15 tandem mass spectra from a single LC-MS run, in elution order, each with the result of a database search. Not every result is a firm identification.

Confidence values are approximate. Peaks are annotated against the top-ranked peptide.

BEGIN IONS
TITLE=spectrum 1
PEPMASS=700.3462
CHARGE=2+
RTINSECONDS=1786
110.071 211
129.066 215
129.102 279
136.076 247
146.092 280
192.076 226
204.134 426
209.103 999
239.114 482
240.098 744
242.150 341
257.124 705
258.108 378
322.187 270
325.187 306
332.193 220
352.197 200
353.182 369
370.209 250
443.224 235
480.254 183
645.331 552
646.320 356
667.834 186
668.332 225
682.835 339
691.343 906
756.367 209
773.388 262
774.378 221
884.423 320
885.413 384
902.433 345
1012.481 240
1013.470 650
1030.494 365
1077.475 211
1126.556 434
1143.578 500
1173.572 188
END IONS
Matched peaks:
204.134  y2 +GK
332.193  y3 +Q
645.331  y6 +GQQ
774.378  y7 +Q[+0.9840]
902.433  y8 +Q
1030.494  y9 +Q
1143.578  y10 +I
257.124  b2 +QQ
370.209  b3 +I
129.102  y1-H2O
443.224  y4-NH3
885.413  y8-NH3
1013.470  y9-NH3
1126.556  y10-NH3
239.114  b2-H2O
240.098  b2-NH3
352.197  b3-H2O
353.182  b3-NH3
480.254  b4-H2O
691.343  precursor-H2O++
242.150  internal-QI
258.108  internal-QQ[+0.9840]
Best candidate: QQIQQQ[+0.9840]GQQQGK (prob. 0.35); QQIQQ[+0.9840]QGQQQGK (prob. 0.35); QQIQQQGQ[+0.9840]QQGK (prob. 0.15); QQIQQQGQQ[+0.9840]QGK (prob. 0.10)

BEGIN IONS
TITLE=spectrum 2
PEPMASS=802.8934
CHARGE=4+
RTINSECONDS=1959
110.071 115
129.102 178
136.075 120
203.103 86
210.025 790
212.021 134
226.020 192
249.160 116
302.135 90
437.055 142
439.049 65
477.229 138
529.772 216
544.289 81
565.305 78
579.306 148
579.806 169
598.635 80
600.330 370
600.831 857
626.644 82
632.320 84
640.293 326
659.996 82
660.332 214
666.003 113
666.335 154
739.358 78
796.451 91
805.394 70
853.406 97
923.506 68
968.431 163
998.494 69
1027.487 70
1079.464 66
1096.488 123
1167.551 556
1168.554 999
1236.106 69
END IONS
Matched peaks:
477.229  y5
640.293  y6 +Y
739.358  y7 +V
853.406  y8 +N
968.431  y9 +D
1096.488  y10 +Q
529.772  b9++
579.306  b10++ +V
129.102  y1-H2O
1079.464  y10-NH3
998.494  b18-H2O++
110.071  imm(H)
136.075  imm(Y)
579.806  b10++ 13C
Best candidate: IGLKHEEHNVP[+15.9949]TTHTTTTVQDNVYGGTDK (prob. 0.20); IGLKHEEHNVPTTH[+15.9949]TTTTVQDNVYGGTDK (prob. 0.15)

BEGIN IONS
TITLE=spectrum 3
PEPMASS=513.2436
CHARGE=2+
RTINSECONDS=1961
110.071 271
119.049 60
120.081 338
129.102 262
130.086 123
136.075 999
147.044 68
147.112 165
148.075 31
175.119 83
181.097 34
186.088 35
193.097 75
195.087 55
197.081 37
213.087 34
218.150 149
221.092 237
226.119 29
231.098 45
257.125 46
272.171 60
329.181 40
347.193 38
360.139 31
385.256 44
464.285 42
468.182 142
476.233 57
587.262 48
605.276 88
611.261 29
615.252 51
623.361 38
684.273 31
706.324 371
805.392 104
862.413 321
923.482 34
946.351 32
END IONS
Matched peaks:
147.112  y1 +K
218.150  y2 +A
347.193  y3 +E
476.233  y4 +E
605.276  y5 +E
706.324  y6 +T
805.392  y7 +V
862.413  y8 +G
221.092  b2 +YG
129.102  y1-H2O
130.086  y1-NH3
329.181  y3-H2O
587.262  y5-H2O
193.097  a2
213.087  internal-TE-H2O
231.098  internal-TE
360.139  internal-TEE
136.075  imm(Y)
Best candidate: YGVTEEEAK (prob. 0.99)
Bond coverage: 8 of 8
Stretches of unproven order: none

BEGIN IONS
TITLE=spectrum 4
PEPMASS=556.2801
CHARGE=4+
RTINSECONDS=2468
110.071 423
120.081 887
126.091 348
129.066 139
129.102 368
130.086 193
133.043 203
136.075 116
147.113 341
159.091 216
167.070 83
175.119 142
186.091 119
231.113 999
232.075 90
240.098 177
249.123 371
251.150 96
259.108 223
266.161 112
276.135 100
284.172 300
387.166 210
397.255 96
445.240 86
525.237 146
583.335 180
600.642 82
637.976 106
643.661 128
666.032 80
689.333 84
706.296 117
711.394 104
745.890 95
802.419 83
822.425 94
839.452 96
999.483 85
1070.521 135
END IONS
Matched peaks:
147.113  y1 +K
284.172  y2 +H
397.255  y3 +L
583.335  y4 +W
711.394  y5 +Q
839.452  y6 +Q
999.483  y7 +C[+57.0215]
1070.521  y8 +A
745.890  y11++ +HLR[+14.0157]
129.102  y1-H2O
130.086  y1-NH3
266.161  y2-H2O
822.425  y6-NH3
259.108  b2-H2O
387.166  b3-H2O
249.123  a2
232.075  internal-AC[+57.0215]
251.150  internal-HL
276.135  internal-FQ
110.071  imm(H)
120.081  imm(F)
133.043  imm(C(cam))
159.091  imm(W)
Best candidate: EFQQAQHLR[+14.0157]AC[+57.0215]QQWLHK (prob. 0.85)
Bond coverage: 9 of 16
Stretches of unproven order: E1-Q6, H7-R9

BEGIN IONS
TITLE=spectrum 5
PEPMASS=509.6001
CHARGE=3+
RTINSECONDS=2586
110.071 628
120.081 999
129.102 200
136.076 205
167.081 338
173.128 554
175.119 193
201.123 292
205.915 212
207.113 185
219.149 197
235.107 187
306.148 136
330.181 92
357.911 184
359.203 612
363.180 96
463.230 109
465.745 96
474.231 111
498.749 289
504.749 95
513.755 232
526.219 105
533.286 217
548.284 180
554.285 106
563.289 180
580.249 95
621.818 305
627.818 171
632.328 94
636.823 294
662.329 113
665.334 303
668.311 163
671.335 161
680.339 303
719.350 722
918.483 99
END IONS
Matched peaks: nothing assigned
Best candidate: unassigned

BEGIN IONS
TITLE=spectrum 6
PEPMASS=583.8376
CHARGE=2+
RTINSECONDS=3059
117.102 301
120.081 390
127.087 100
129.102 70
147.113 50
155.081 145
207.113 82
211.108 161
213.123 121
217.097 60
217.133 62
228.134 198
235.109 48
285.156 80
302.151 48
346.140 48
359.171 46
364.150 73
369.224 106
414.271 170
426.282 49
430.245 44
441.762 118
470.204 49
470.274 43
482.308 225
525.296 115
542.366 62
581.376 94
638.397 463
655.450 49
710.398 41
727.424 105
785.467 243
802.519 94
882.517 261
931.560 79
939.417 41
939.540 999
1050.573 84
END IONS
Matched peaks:
213.123  y2 +PP
369.224  y3 +R
482.308  y4 +I
581.376  y5 +V
638.397  y6 +G
785.467  y7 +F
882.517  y8 +P
441.762  y8++
939.540  y9 +G
470.274  y9++
228.134  b2 +VQ
285.156  b3 +G
1050.573  y10-NH3
211.108  b2-NH3
127.087  internal-GP-CO
155.081  internal-GP
302.151  internal-GPF
359.171  internal-GPFG
426.282  internal-GVIR
120.081  imm(F)
Best candidate: VQGPFGVIRPP (prob. 0.99)
Bond coverage: 8 of 10
Stretches of unproven order: V1-Q2

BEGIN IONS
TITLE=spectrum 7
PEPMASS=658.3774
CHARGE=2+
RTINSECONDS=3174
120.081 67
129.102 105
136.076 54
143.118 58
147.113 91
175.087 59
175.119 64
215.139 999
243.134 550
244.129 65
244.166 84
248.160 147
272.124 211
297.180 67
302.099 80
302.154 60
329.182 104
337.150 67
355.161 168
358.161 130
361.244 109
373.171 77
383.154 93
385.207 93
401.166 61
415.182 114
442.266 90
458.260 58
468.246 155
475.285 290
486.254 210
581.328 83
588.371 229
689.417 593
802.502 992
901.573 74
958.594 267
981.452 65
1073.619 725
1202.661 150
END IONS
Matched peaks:
147.113  y1 +K
248.160  y2 +T
361.244  y3 +L
475.285  y4 +N
588.371  y5 +I
689.417  y6 +T
802.502  y7 +L
901.573  y8 +V
958.594  y9 +G
1073.619  y10 +N[+0.9840]
1202.661  y11 +E
243.134  b2 +LE
358.161  b3 +N[+0.9840]
415.182  b4 +G
129.102  y1-H2O
458.260  y4-NH3
215.139  a2
272.124  internal-N[+0.9840]GV
302.099  internal-EN[+0.9840]G
329.182  internal-TIN
385.207  internal-N[+0.9840]GVL
401.166  internal-EN[+0.9840]GV
442.266  internal-LTIN
Best candidate: LEN[+0.9840]GVLTINLTK (prob. 0.99)
Bond coverage: 11 of 11
Stretches of unproven order: none

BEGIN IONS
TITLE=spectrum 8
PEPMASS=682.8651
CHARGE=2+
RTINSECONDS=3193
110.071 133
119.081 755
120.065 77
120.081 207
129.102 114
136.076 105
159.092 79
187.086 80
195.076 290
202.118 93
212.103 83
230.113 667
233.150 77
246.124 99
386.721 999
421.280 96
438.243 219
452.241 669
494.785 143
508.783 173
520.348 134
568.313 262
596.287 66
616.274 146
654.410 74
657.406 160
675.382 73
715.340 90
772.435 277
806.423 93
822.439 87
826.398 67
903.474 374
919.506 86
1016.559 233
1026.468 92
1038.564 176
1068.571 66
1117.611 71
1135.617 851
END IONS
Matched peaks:
120.065  y1 +T
233.150  y2 +L
616.274  y5 +HDM
715.340  y6 +V
1038.564  y9 +PLI
1135.617  y10 +P
568.313  y10++
230.113  b2 +TQ
1117.611  y10-H2O
212.103  b2-H2O
202.118  a2
421.280  internal-PPLI
520.348  internal-PPLIV
657.406  internal-PPLIVH
675.382  internal-PLIVHD
110.071  imm(H)
Best candidate: TQPPLIVHDMLT (prob. 0.99)
Bond coverage: 6 of 11
Stretches of unproven order: T1-Q2, P4-I6, H8-M10

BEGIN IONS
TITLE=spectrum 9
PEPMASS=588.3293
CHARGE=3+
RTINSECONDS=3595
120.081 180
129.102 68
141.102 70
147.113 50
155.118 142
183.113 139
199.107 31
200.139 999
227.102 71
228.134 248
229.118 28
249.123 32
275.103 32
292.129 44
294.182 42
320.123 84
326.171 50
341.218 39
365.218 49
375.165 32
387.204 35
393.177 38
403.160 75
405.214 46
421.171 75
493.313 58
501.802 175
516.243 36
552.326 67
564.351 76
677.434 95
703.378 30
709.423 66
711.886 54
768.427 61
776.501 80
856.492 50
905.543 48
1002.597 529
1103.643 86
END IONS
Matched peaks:
147.113  y1 +K
294.182  y2 +F
365.218  y3 +A
183.113  y3++
493.313  y4 +K
564.351  y5 +A
677.434  y6 +L
776.501  y7 +V
905.543  y8 +E
1002.597  y9 +P
501.802  y9++
1103.643  y10 +T
552.326  y10++
711.886  y13++ +N[+0.9840]GF
768.427  y14++ +L
228.134  b2 +NI
341.218  b3 +L
129.102  y1-H2O
703.378  y13-NH3++
200.139  a2
199.107  internal-TP
227.102  internal-PE
229.118  internal-LN[+0.9840]
249.123  internal-FT
320.123  internal-N[+0.9840]GF
326.171  internal-PEV
421.171  internal-N[+0.9840]GFT
120.081  imm(F)
Best candidate: NILN[+0.9840]GFTPEVLAKAFK (prob. 0.90)
Bond coverage: 12 of 15
Stretches of unproven order: N1-I2, N4-F6

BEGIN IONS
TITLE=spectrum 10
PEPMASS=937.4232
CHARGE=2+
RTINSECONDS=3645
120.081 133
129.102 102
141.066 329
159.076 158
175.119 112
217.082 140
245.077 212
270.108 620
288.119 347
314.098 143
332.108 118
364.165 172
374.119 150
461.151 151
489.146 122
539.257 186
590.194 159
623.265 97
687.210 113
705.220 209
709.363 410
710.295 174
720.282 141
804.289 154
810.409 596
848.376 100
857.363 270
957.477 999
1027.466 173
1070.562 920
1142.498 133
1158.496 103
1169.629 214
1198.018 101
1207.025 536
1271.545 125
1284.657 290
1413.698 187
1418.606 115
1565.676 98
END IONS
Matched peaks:
175.119  y1 +R
539.257  y4 +NSY
709.363  y6 +GI
810.409  y7 +T
957.477  y8 +F
1070.562  y9 +L
1169.629  y10 +V
1284.657  y11 +D
1413.698  y12 +E
217.082  b2 +DT
332.108  b3 +D
461.151  b4 +E
590.194  b5 +E
705.220  b6 +D
804.289  b7 +V
314.098  b3-H2O
687.210  b6-H2O
141.066  internal-TG-H2O
159.076  internal-TG
245.077  internal-DE
374.119  internal-DEE
489.146  internal-DEED
120.081  imm(F)
Best candidate: DTDEEDVLFTGINSYR (prob. 0.99)
Bond coverage: 11 of 15
Stretches of unproven order: D1-T2, G11-I12, N13-Y15

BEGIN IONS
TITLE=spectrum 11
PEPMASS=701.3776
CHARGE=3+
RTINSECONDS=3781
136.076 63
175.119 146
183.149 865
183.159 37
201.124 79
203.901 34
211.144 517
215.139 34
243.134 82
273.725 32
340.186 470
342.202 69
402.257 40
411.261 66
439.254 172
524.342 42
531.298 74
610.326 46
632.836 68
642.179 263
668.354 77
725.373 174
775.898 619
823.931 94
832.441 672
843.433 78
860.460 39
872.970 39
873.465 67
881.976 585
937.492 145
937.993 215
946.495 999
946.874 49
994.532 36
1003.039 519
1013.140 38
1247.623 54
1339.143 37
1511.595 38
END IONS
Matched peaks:
175.119  y1 +R
402.257  y3 +AR
531.298  y4 +E
860.460  y7 +SLE
632.836  y10++ +YQI
668.354  y11++ +A
725.373  y12++ +N
775.898  y13++ +T
832.441  y14++ +L
881.976  y15++ +V
946.495  y16++ +E
1003.039  y17++ +L
211.144  b2 +PL
340.186  b3 +E
439.254  b4 +V
843.433  y7-NH3
823.931  y14-NH3++
872.970  y15-H2O++
873.465  y15-NH3++
937.492  y16-H2O++
994.532  y17-NH3++
183.149  a2
411.261  a4
201.124  internal-IS
215.139  internal-LT
243.134  internal-LE
342.202  internal-LEV
136.076  imm(Y)
937.993  y16-H2O++ 13C
Best candidate: PLEVLTNAYQISLEEARR (prob. 0.99)
Bond coverage: 12 of 17
Stretches of unproven order: Y9-I11, S12-E14, A16-R17

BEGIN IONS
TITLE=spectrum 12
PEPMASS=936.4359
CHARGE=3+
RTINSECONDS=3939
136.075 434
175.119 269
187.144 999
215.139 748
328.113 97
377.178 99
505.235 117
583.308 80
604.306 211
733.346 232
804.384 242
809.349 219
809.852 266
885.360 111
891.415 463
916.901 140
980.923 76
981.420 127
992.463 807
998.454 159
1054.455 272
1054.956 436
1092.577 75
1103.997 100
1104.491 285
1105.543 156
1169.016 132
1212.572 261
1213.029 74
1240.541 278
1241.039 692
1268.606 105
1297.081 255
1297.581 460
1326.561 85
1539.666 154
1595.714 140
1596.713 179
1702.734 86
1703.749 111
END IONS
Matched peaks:
175.119  y1 +R
377.178  y3 +SD
505.235  y4 +Q
604.306  y5 +V
733.346  y6 +E
804.384  y7 +A
891.415  y8 +S
992.463  y9 +T
1105.543  y10 +I
1268.606  y11 +Y
1595.714  y14 +PDD
980.923  y17++ +EVD[+21.9819]
1054.455  y18++ +F
1103.997  y19++ +V
1240.541  y22++ +GSE
1297.081  y23++ +L
215.139  b2 +TL
1212.572  b11
1539.666  b14 +PDD
1702.734  b15 +Y
583.308  b6-H2O
187.144  a2
328.113  internal-PDD
136.075  imm(Y)
981.420  y17++ 13C
1054.956  y18++ 13C
1241.039  y22++ 13C
1297.581  y23++ 13C
1596.713  y14 13C
1703.749  b15 13C
Best candidate: TLLGSEVFEVDPDDYITSAEVQSDR with a sodium ion in place of a proton (+21.982 Da); the site is not settled (prob. 0.90)

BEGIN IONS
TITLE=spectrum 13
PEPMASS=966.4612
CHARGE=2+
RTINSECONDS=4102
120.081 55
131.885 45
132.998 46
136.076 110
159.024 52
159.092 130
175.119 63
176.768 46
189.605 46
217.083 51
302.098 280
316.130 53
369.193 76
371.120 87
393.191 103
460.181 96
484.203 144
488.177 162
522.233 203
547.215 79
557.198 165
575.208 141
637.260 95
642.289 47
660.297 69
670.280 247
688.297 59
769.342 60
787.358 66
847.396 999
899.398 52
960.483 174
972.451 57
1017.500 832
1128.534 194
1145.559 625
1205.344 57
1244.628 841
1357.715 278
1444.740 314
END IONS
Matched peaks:
175.119  y1 +R
393.191  y3 +MS
522.233  y4 +E
637.260  y5 +D
847.396  y7 +PI
960.483  y8 +L
1017.500  y9 +G
1145.559  y10 +Q
1244.628  y11 +V
1357.715  y12 +I
1444.740  y13 +S
302.098  b3 +N[+0.9840]GE
488.177  b4 +W
575.208  b5 +S
688.297  b6 +I
787.358  b7 +V
1128.534  y10-NH3
557.198  b5-H2O
670.280  b6-H2O
460.181  a4
547.215  a5
660.297  a6
316.130  internal-EW
159.092  imm(W)
Best candidate: N[+0.9840]GEWSIVQGLPIDEMSR (prob. 0.99)
Bond coverage: 12 of 16
Stretches of unproven order: N1-E3, P11-I12, M15-S16

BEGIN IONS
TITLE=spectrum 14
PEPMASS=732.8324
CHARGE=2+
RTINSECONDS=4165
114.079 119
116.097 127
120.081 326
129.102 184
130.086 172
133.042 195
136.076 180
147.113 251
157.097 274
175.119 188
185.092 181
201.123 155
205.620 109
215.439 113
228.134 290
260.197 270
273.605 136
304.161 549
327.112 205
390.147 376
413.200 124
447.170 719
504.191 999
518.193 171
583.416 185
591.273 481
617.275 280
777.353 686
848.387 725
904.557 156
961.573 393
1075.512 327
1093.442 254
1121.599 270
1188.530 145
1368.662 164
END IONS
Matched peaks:
175.119  y1 +R
304.161  y2 +E
591.273  y5 +ATD
777.353  y6 +W
848.387  y7 +A
1075.512  y10 +GGL
390.147  b3 +C[+39.9949]FV
447.170  b4 +G
504.191  b5 +G
617.275  b6 +L
129.102  internal-VG-CO
157.097  internal-VG
228.134  internal-GGL
120.081  imm(F)
Best candidate: C[+39.9949]FVGGLAWATDER (prob. 0.70)

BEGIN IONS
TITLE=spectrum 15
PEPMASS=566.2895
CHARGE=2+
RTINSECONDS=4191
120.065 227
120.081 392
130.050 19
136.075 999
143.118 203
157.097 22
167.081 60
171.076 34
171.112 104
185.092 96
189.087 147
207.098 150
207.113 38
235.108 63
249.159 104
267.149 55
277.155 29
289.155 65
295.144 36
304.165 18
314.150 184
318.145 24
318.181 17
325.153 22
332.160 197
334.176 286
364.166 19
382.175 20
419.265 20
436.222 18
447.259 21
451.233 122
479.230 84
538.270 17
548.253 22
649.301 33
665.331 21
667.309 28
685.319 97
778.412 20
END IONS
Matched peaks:
120.065  y1 +T
207.098  y2 +S
685.319  y6
171.112  b2 +GL
334.176  b3 +Y
447.259  b4 +L
778.412  b7 +PSF
189.087  y2-H2O
667.309  y6-H2O
143.118  a2
419.265  a4
157.097  internal-PS-CO
167.081  internal-PS-H2O
185.092  internal-PS
207.113  internal-SF-CO
235.108  internal-SF
249.159  internal-LY-CO
267.149  internal-FF-CO
277.155  internal-LY
295.144  internal-FF
314.150  internal-PSF-H2O
332.160  internal-PSF
364.166  internal-SFF-H2O
382.175  internal-SFF
479.230  internal-PSFF
120.081  imm(F)
136.075  imm(Y)
Best candidate: GLYLPSFFST (prob. 0.99)
Bond coverage: 6 of 9
Stretches of unproven order: G1-L2, P5-F7

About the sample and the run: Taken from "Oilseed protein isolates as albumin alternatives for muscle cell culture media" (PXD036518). Sample details: organism: Brassica napus; material: rapeseed protein isolate; extract: alkaline extraction, acid precipitation, soluble at pH 7.2, ultrafiltration 3 kDa. The proteins underwent trypsin digestion. Fragmentation: HCD; instrument: Orbitrap Exploris 480.